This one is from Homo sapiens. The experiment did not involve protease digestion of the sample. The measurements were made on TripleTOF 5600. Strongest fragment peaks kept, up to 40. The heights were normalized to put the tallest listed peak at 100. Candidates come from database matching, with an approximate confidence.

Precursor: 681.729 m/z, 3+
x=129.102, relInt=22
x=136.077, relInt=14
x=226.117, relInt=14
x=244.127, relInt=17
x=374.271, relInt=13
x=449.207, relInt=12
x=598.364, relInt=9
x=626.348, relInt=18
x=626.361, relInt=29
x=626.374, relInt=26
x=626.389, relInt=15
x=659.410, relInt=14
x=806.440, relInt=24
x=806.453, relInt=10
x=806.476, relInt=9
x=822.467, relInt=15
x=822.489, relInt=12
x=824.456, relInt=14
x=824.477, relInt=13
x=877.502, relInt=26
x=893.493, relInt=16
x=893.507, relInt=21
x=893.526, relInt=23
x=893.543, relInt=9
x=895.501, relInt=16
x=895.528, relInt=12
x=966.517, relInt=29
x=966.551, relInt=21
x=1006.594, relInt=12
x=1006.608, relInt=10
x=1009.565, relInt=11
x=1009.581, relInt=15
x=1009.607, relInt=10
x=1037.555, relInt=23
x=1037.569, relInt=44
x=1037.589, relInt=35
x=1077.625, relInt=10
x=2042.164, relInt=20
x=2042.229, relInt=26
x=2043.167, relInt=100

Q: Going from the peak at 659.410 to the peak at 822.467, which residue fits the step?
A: Difference 163.057, in line with tyrosine (Y) (residue mass 163.063).

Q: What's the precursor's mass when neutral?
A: Taking the proton mass 1.00728 off the m/z and then multiplying by 3 gives 2042.165 Da.

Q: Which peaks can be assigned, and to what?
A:
- y3+, 374.271
- y6+, 659.410
- y7+, 822.467
- y8+, 893.507
- y9+, 1006.594
- y10+, 1077.625
- b5+, 626.361
- b7+, 824.456
- b8+, 895.501
- b9+, 966.551
- b10+, 1037.569
- b7-H2O+, 806.453
- b8-H2O+, 877.502
- a5+, 598.364
- a10+, 1009.581
- parent+, 2043.167
- int(TAA-H2O), 226.117
- int(TAA), 244.127
- Imm-Y, 136.077

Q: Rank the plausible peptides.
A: RIINEPTAAAIAYGLDKKV
Reliability: secure, 99%

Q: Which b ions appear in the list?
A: b5, b7, b8, b9 and b10.

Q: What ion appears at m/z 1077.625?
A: Ion: y10+. m/z: 1077.625. Corresponds to the last 10 residues (AIAYGLDKKV), charge 1+.

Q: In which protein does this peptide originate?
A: Heat shock cognate 71 kDa protein (HSPA8, P11142), residues 171 to 189.

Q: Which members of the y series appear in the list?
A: y3, y6, y7, y8, y9 and y10.